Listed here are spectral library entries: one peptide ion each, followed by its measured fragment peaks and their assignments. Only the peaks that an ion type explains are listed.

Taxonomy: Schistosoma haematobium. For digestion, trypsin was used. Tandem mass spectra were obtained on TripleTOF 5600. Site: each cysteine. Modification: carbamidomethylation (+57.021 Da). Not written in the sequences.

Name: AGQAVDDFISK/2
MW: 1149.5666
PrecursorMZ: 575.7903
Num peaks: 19
101.071 25 a2
120.081 23 Imm-F
129.065 13 b2
129.102 17 y1-H2O
186.087 11 int(GQ)
234.144 37 y2
257.124 47 b3
328.162 31 b4
330.131 11 int(VDD)
347.227 14 y3
378.130 14 int(DDF)
427.233 11 b5
494.298 13 y4
609.323 17 y5
724.349 75 y6
823.425 67 y7
894.456 100 y8
1004.509 18 y9-H2O
1079.527 10 y10
Confidence in the match: near certain

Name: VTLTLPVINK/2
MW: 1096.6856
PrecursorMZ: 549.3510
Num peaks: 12
129.103 11 y1-H2O
173.128 13 a2
183.113 8 b2-H2O
201.123 11 b2
261.155 21 y2
374.241 19 y3
411.262 8 int(TLPV)
570.363 100 y5
683.449 29 y6
784.485 34 y7
897.585 55 y8
998.640 10 y9
Confidence in the match: near certain